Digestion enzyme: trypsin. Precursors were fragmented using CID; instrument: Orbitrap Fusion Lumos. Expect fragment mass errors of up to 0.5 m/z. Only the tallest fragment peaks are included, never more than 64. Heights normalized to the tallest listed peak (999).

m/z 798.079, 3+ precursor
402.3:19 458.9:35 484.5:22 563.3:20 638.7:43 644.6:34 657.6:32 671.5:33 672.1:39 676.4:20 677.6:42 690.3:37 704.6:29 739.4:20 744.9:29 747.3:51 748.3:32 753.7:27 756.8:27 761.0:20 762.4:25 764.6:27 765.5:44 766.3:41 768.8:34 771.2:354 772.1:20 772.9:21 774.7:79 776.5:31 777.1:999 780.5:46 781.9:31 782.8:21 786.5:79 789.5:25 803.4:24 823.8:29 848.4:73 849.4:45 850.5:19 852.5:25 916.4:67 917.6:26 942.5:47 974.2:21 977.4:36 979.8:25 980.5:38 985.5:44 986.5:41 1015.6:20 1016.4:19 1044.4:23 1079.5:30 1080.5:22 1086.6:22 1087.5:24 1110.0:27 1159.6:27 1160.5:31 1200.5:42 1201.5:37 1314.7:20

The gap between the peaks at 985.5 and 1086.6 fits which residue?
The two peaks differ by 101.1; this matches threonine (T), residue mass 101.0.

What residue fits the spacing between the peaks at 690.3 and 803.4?
Delta = 113.1; match: leucine or isoleucine (L/I) (residue mass 113.1).

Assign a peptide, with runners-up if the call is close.
(tmt)-DTPM(ox)LLYLNTHTALEQMR
Match confidence: 99%

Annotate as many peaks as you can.
563.3: y4+
676.4: y5+
690.3: b4+
747.3: y6+
748.3: y6+ isotope
772.9: b11++
803.4: b5+
848.4: y7+
849.4: y7+ isotope
985.5: y8+
1079.5: b7+
1080.5: b7+ isotope
1086.6: y9+
1200.5: y10+
1201.5: y10+ isotope

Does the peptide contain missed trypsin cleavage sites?
No, none.

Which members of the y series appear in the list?
y4, y5, y6, y7, y8, y9 and y10.